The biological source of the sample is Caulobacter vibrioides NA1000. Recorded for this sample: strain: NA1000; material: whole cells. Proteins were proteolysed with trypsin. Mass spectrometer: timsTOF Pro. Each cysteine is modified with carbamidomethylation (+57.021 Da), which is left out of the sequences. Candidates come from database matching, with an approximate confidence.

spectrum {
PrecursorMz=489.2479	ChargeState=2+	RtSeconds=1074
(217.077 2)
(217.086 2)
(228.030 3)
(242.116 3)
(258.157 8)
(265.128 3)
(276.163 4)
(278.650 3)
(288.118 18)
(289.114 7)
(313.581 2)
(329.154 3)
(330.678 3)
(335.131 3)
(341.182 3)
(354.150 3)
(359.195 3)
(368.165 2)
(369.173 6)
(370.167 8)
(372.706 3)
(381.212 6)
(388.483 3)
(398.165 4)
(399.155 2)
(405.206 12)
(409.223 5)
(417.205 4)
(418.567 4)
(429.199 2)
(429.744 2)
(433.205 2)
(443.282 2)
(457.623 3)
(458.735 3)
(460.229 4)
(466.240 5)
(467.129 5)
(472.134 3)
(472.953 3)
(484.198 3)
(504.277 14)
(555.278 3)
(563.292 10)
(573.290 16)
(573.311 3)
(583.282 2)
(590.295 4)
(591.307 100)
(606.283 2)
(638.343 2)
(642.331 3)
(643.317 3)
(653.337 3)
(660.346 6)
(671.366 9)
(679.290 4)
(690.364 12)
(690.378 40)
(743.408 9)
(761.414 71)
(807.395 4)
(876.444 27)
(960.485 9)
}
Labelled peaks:
y5: 591.307
y7: 761.414
y6: 690.378
y8: 876.444
b3: 288.118
b6: 573.290
y4: 504.277
y3: 405.206
y7-H2O: 743.408
y2-H2O: 258.157
y7^2: 381.212
b4-H2O: 369.173
y2: 276.163
b6-H2O: 555.278
b2: 217.086
Leading candidate: TDAVSVETR
Probability: 0.99
Next best: n/a
Mods: none; Monoisotopic mass: 976.4825 Da; Error: -1.3 ppm; Explained intensity: 64%; Bonds covered: 7 of 8; Protein match: Vitamin B12 receptor (CCNA_01826, A0A0H3C7I0); Location: 242-250; Organism: Caulobacter vibrioides; Precursor neutral mass: 976.481 Da; Cleavage: one end was not made by the enzyme; Order taken from the database: T8-R9